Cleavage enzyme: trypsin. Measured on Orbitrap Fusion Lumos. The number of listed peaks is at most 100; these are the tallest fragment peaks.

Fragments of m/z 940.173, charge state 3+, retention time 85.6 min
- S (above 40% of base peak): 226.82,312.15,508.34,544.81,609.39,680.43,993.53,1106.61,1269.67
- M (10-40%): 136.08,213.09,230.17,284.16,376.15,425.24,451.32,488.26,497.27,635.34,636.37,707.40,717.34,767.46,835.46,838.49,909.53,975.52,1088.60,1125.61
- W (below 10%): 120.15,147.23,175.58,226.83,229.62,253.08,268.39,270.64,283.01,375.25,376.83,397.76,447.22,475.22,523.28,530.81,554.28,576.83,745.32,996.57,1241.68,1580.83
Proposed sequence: [TMTpro]-W[Dioxidation]LAQGTIYPDVIESAASATGK[TMTpro]
Estimated confidence: 90%
Other candidates: none found
Molecular formula: C114[13C]14H202N26[15N]4O40 | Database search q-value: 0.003
Peak labels:
ion	m/z
b8	1269.67
y3	609.39
b7	1106.61
y2	508.34
b6	993.53
internal-PDV	312.15
y4	680.43
y5	767.46
b4	835.46
b6-H2O	975.52
y1	451.32
y6	838.49
b3	707.40
internal-YPD	376.15
y9	1125.61
b7-H2O	1088.60
y7	909.53
internal-PD	213.09
imm(Y)	136.08
internal-PDVI	425.24
b2	636.37
y8	996.57
b11	1580.83
internal-YPDV	475.22
b1	523.28
a8	1241.68